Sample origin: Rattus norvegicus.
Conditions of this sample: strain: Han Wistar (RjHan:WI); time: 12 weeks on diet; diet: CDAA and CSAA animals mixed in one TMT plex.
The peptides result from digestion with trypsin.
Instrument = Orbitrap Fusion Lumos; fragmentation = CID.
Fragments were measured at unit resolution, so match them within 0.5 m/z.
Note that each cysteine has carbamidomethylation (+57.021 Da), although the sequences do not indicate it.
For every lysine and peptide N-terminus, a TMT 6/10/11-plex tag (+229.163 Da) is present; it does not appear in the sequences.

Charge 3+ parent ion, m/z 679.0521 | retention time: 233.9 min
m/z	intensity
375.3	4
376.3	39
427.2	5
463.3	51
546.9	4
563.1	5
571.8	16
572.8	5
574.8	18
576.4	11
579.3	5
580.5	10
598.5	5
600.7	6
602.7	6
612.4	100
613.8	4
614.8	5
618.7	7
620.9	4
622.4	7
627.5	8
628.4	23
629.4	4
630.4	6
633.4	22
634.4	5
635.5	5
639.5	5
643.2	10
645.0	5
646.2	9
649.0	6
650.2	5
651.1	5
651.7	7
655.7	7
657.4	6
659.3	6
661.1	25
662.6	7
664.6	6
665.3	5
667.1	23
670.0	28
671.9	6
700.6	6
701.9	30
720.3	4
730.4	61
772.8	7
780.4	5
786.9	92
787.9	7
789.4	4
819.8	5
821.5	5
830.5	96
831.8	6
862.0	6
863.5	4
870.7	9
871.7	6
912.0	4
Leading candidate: GLGDVNVEELFGISK (strong)
Chemical formula: C86[13C]8H153N19[15N]2O28; Calculated mass: 2034.1403 Da; Precursor mass error: -2.9 ppm; Explained intensity: 49%; Bond coverage: 6 of 14; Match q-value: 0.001; Protein: Phosphoenolpyruvate carboxykinase, cytosolic [GTP] (Pck1, P07379); Location: 568-582; Measured neutral mass: 2034.134 Da; Stretches of unproven order: G1-E9
Ions assigned:
376.3	y1
463.3	y2
576.4	y3
633.4	y4
780.4	y5
571.8	b9^2
628.4	b10^2
701.9	b11^2
730.4	b12^2
786.9	b13^2
830.5	b14^2
634.4	y4 isotope